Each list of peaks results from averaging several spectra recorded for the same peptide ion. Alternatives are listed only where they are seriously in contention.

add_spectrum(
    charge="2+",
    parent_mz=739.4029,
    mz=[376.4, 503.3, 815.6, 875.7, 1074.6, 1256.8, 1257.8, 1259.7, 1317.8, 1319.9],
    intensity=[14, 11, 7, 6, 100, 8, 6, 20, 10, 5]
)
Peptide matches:
* (+304.21)-VDEIITC(+57.02)APR 0.60
* another sequence or form 0.40
Ions assigned:
503.3 y4
1074.6 y9
376.4 a1

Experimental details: Taxon: Arabidopsis thaliana. How were the ions fragmented? By CID. Fragment m/z values are accurate only to about 0.5.